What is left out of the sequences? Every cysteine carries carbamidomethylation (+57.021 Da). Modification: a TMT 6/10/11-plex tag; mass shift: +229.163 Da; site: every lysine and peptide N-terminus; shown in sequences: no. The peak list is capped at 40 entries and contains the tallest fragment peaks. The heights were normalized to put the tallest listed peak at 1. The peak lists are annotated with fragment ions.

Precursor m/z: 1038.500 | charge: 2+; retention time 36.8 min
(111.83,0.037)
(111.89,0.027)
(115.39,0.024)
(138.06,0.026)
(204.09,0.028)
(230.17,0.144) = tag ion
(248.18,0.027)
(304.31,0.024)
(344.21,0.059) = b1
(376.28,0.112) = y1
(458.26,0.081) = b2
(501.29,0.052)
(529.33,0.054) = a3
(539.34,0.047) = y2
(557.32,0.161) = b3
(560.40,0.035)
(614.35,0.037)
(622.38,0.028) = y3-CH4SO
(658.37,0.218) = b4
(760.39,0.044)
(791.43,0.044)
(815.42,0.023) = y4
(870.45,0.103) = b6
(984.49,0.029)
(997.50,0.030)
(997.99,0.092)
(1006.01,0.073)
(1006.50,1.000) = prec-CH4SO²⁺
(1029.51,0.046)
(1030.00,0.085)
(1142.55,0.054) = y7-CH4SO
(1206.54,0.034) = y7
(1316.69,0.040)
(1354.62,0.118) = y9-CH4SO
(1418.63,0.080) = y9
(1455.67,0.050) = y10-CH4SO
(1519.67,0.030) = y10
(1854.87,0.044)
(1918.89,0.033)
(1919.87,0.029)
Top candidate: NNVTPDMMEEM(ox)YK
Confidence: good, 90%
Chemical formula: C82[13C]8H144N18[15N]2O29S3
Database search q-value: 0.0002
Neutral mass: 2074.985 Da
Residues the ladder does not order: P5-D6, M7-E9, E10-M11

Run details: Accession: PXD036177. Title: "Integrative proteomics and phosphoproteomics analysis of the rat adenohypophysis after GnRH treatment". In terms of species, the sample is from Rattus norvegicus. Conditions of this sample: material: adenohypophysis; multiplexed conditions: negative control and GnRH (gonadorelin) treated. Proteins were digested with trypsin. Data were collected with HCD fragmentation on Q Exactive HF.